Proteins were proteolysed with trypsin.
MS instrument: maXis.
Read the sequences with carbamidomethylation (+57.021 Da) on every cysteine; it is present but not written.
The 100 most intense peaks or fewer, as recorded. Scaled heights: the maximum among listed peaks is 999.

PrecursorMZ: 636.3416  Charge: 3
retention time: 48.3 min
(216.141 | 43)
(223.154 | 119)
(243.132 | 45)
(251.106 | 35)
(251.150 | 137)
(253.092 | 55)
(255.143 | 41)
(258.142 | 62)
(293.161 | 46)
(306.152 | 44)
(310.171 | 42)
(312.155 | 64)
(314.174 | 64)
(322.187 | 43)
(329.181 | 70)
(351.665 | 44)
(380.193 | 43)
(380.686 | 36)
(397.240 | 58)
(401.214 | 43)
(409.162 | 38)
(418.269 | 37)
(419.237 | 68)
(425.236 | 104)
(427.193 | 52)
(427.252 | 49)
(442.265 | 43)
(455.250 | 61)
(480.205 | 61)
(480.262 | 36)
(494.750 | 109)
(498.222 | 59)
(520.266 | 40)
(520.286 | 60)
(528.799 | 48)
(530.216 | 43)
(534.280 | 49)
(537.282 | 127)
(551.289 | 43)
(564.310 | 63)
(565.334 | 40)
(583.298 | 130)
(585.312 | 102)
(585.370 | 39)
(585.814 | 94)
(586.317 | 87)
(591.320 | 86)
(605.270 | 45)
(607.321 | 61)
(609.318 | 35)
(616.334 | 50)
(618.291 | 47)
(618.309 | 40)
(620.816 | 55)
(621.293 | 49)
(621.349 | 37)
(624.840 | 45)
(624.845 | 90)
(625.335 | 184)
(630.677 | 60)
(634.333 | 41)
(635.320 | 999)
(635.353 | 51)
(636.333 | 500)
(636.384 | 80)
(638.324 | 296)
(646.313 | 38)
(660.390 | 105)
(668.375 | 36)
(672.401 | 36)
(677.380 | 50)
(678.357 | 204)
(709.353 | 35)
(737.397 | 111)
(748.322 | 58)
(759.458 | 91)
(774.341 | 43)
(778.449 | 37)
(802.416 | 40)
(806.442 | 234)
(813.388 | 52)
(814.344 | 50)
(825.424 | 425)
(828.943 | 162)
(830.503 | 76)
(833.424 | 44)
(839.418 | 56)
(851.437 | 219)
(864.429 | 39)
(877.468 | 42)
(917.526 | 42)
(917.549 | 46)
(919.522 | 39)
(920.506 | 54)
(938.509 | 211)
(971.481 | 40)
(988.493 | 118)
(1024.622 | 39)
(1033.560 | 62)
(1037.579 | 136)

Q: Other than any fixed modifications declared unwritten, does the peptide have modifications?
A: None to report.

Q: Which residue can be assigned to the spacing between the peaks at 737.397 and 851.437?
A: That is a gap of 114.040, so it matches asparagine (N) (residue mass 114.043).

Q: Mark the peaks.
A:
480.26 → y4
537.28 → y5 +G
638.32 → y6 +T
737.40 → y7 +V
851.44 → y8 +N
988.49 → y9 +H
494.75 → y9 2+
551.29 → y10 2+ +L
828.94 → y15 2+
251.15 → b2 +HL
380.19 → b3 +E
564.31 → b5 +AL
806.44 → b7 +IE
919.52 → b8 +L
528.80 → b9 2+ +H
621.29 → y6-NH3
833.42 → y8-H2O
971.48 → y9-NH3
223.15 → a2
778.45 → a7
630.68 → prec-NH3 3+
314.17 → internal LEA
427.25 → internal LEAL

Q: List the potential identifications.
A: HLEALIELHNVTGSFAR
P(correct): 99%

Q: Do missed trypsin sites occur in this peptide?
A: No missed cleavages.

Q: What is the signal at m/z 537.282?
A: The ion observed at m/z 537.282 is y5. It represents the last 5 residues (GSFAR), charge 1+.